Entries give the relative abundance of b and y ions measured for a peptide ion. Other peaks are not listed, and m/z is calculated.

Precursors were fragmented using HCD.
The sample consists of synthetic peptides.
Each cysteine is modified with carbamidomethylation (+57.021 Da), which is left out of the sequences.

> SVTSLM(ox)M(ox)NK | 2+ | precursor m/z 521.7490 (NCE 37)
147.113, 9 [y1]
187.108, 100 [b2]
261.156, 17 [y2]
288.155, 12 [b3]
334.659, 11 [y5²⁺]
375.187, 1 [b4]
378.175, 5 [y6²⁺]
408.191, 33 [y3]
428.699, 3 [y7²⁺]
555.227, 48 [y4]
668.311, 36 [y5]
755.343, 34 [y6]
856.390, 47 [y7]

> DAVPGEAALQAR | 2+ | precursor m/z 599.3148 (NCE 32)
175.119, 3 [y1]
187.071, 34 [b2]
246.156, 3 [y2]
286.140, 8 [b3]
374.215, 6 [y3]
456.749, 97 [y9²⁺]
487.299, 10 [y4]
506.283, 4 [y10²⁺]
558.336, 15 [y5]
629.373, 22 [y6]
758.416, 13 [y7]
815.437, 36 [y8]
912.490, 100 [y9]

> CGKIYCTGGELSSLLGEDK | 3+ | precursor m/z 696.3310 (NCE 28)
147.113, 7 [y1]
262.140, 12 [y2]
346.154, 6 [b3]
391.182, 2 [y3]
391.670, 7 [b6²⁺]
448.204, 38 [y4]
459.238, 10 [b4]
470.704, 5 [b8²⁺]
481.264, 2 [y9²⁺]
499.215, 11 [b9²⁺]
561.288, 27 [y5]
563.736, 37 [b10²⁺]
620.278, 6 [b11²⁺]
622.302, 17 [b5]
653.330, 3 [y13²⁺]
674.372, 17 [y6]
761.404, 43 [y7]
782.332, 11 [b6]
848.436, 100 [y8]
883.380, 6 [b7]
940.402, 7 [b8]
961.520, 40 [y9]
997.423, 9 [b9]
1090.563, 7 [y10]
1126.466, 30 [b10]
1147.584, 11 [y11]
1204.606, 13 [y12]
1305.653, 3 [y13]

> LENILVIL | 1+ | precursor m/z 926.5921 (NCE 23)
245.186, 4 [y2]
357.177, 13 [b3]
457.338, 2 [y4]
470.261, 33 [b4]
583.345, 37 [b5]
682.413, 100 [b6]
795.497, 52 [b7]

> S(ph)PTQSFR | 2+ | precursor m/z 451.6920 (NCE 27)
175.119, 34 [y1]
265.058, 15 [b2]
269.143, 3 [y4²⁺]
319.666, 3 [y5²⁺]
322.187, 14 [y2]
366.106, 2 [b3]
368.193, 33 [y6²⁺]
409.219, 79 [y3]
537.278, 100 [y4]
638.326, 30 [y5]
735.378, 8 [y6]

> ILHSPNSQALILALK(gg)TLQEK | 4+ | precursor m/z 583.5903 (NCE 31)
147.113, 16 [y1]
227.175, 39 [b2]
276.155, 21 [y2]
309.676, 6 [y5²⁺]
331.685, 23 [b6²⁺]
364.234, 16 [b3]
375.201, 45 [b7²⁺]
404.214, 25 [y3]
424.262, 3 [y10³⁺]
439.230, 29 [b8²⁺]
451.266, 24 [b4]
474.749, 37 [b9²⁺]
487.287, 51 [y7²⁺]
517.298, 32 [y4]
522.806, 41 [y8²⁺]
528.322, 4 [y13³⁺]
531.291, 28 [b10²⁺]
579.348, 91 [y9²⁺]
587.833, 17 [b11²⁺]
618.346, 100 [y5]
635.890, 46 [y10²⁺]
644.375, 7 [b12²⁺]
662.362, 35 [b6]
679.893, 5 [b13²⁺]
692.432, 31 [y11²⁺]
727.951, 40 [y12²⁺]
740.090, 3 [y19³⁺]
749.394, 22 [b7]
791.980, 4 [y13²⁺]
860.484, 73 [y6]
877.453, 11 [b8]
948.490, 36 [b9]
973.568, 53 [y7]
1044.605, 83 [y8]
1061.574, 21 [b10]
1157.689, 41 [y9]
1174.658, 7 [b11]
1270.773, 6 [y10]

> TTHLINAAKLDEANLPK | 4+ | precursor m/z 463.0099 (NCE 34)
147.113, 19 [y1]
203.103, 2 [b2]
244.166, 100 [y2]
340.162, 46 [b3]
340.690, 2 [b6²⁺]
357.250, 13 [y3]
453.246, 34 [b4]
471.293, 17 [y4]
514.293, 11 [y9²⁺]
532.317, 2 [b10²⁺]
542.330, 10 [y5]
549.646, 2 [y15³⁺]
549.811, 9 [y10²⁺]
566.330, 13 [b5]
583.328, 2 [y16³⁺]
585.330, 7 [y11²⁺]
589.830, 5 [b11²⁺]
642.351, 11 [y12²⁺]
654.351, 5 [b12²⁺]
671.372, 6 [y6]
680.373, 5 [b6]
698.893, 2 [y13²⁺]
751.410, 4 [b7]
755.435, 3 [y14²⁺]
786.399, 14 [y7]
822.447, 8 [b8]
899.483, 16 [y8]
1027.578, 3 [y9]
1098.615, 1 [y10]

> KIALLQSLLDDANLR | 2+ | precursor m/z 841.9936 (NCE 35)
175.119, 34 [y1]
242.186, 17 [b2]
288.203, 10 [y2]
313.223, 30 [b3]
402.246, 9 [y3]
426.307, 29 [b4]
473.283, 100 [y4]
539.392, 27 [b5]
588.310, 78 [y5]
605.856, 1 [b11²⁺]
667.450, 11 [b6]
703.337, 40 [y6]
754.482, 7 [b7]
816.421, 50 [y7]
867.566, 6 [b8]
929.505, 32 [y8]
980.650, 3 [b9]
1016.537, 99 [y9]
1095.677, 3 [b10]
1144.596, 85 [y10]
1210.704, 2 [b11]
1257.680, 64 [y11]
1370.764, 23 [y12]
1395.784, 1 [b13]
1441.801, 26 [y13]